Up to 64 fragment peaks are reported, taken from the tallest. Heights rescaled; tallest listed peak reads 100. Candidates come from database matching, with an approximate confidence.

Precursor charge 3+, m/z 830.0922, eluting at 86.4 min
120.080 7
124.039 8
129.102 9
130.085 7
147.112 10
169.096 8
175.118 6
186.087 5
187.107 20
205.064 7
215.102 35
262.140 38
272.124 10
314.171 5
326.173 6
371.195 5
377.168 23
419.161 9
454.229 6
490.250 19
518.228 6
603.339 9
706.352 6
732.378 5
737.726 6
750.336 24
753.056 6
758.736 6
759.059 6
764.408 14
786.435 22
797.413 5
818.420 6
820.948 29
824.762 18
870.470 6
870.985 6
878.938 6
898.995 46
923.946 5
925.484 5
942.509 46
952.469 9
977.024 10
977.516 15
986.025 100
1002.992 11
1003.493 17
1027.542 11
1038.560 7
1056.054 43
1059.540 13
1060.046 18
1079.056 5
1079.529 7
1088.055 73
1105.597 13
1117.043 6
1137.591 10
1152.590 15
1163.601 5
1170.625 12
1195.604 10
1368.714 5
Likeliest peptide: VDVGM[Oxidation]SSGVLNSRPEVLEIIDDK (firm, 99%)
Molecular formula: C105H178N28O39S | Mass error: +0.8 ppm | Share of listed intensity explained: 73% | Bond coverage: 16 of 22 | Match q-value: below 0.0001 | Protein: Glycosylated integral ER membrane protein (KIW84_021765, A0A9D5B5S7) | Residues: 362-384 | Species: Pisum sativum | Precursor neutral mass: 2487.255 Da | Residues the ladder does not order: V1-D2, N11-R13, P14-L17
Peaks accounted for:
120.080 7 ?
124.039 8 ?
129.102 9 y1-H2O
130.085 7 y1-NH3
147.112 10 y1
169.096 8 ?
175.118 6 ?
186.087 5 ?
187.107 20 a2
205.064 7 int. GM[Oxidation]
215.102 35 b2
262.140 38 y2
272.124 10 int. DVG
314.171 5 b3
326.173 6 int. PEV
371.195 5 b4
377.168 23 y3
419.161 9 int. DVGM[Oxidation]
454.229 6 b5-CH4SO
490.250 19 y4
518.228 6 b5
603.339 9 y5
706.352 6 ?
732.378 5 y6
737.726 6 ?
750.336 24 ?
753.056 6 ?
758.736 6 ?
759.059 6 ?
764.408 14 y13++
786.435 22 ?
797.413 5 ?
818.420 6 ?
820.948 29 y14++
824.762 18 ?
870.470 6 y15++
870.985 6 ?
878.938 6 b17++
898.995 46 y16++
923.946 5 ?
925.484 5 ?
942.509 46 y17++
952.469 9 ?
977.024 10 y18-H2O++
977.516 15 y18-NH3++
986.025 100 y18++
1002.992 11 ?
1003.493 17 ?
1027.542 11 y19-CH4SO++
1038.560 7 ?
1056.054 43 y20-CH4SO++
1059.540 13 y19++
1060.046 18 y19++ isotope
1079.056 5 y20-H2O++
1079.529 7 y20-NH3++
1088.055 73 y20++
1105.597 13 ?
1117.043 6 ?
1137.591 10 y21++
1152.590 15 ?
1163.601 5 ?
1170.625 12 y10
1195.604 10 ?
1368.714 5 ?

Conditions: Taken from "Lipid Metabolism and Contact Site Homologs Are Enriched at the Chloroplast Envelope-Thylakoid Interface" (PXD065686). The sample originates from Lathyrus oleraceus. Conditions of this sample: material: chloroplast membrane fraction; extract: sucrose gradient membrane fraction, in-gel tryptic digest. The digestion used trypsin. Instrument: Orbitrap Eclipse.